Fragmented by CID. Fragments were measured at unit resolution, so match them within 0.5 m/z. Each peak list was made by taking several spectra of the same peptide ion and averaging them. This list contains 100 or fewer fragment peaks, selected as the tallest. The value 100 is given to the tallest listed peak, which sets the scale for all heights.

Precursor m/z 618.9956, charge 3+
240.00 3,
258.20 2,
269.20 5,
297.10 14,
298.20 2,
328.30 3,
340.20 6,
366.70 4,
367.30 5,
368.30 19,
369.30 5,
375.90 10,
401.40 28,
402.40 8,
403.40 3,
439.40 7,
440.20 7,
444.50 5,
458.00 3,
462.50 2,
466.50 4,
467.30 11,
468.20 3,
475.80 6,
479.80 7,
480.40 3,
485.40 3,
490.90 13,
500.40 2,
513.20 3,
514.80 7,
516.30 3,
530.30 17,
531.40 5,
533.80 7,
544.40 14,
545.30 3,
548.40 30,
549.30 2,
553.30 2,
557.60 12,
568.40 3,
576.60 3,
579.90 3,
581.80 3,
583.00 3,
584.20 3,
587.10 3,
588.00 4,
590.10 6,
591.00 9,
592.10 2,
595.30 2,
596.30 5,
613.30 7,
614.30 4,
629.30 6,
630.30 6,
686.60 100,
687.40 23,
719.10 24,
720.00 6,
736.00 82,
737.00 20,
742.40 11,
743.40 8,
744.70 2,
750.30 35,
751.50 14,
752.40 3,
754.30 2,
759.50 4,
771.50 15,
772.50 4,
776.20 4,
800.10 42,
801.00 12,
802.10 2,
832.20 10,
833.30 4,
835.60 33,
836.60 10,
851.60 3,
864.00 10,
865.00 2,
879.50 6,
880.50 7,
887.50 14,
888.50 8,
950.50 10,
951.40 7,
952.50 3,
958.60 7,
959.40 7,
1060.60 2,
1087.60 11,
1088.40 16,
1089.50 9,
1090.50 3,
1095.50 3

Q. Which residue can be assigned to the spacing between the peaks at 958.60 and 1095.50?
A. The two peaks differ by 136.90; this matches histidine (H), residue mass 137.06.

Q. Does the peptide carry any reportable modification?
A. Modifications to report: none.

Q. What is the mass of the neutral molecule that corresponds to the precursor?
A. 1853.965 Da, which is the difference m/z − 1.00728 multiplied by 3.

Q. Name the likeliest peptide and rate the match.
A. {"QGAGAVYLHAHHPDILR": "almost certain"}

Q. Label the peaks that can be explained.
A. y3 +ILR = 401.40, y4 +D = 516.30, y6 +HP = 750.30, y6(2+) = 375.90, y7 +H = 887.50, y8 +A = 958.60, y9 +H = 1095.50, y9(2+) = 548.40, y11(2+) +YL = 686.60, y12(2+) +V = 736.00, y13(2+) +A = 771.50, y14(2+) +G = 800.10, y15(2+) +A = 835.60, y15(3+) = 557.60, y16(2+) +G = 864.00, b4-17 = 297.10, b5-17 = 368.30, b6-17 = 467.30, b8-18 = 742.40, b10-18 = 950.50, b11-18 = 1087.60, b11-18(2+) = 544.40, b14-18(2+) = 719.10, b16-18(2+) = 832.20, b5-17 M+1 = 369.30, y3 M+1 = 402.40, b6-17 M+1 = 468.20, y7 M+1 = 888.50, b10-18 M+1 = 951.40

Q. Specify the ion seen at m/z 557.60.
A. You are looking at y15(3+) at m/z 557.60, which corresponds to the last 15 residues (AGAVYLHAHHPDILR), charge 3+.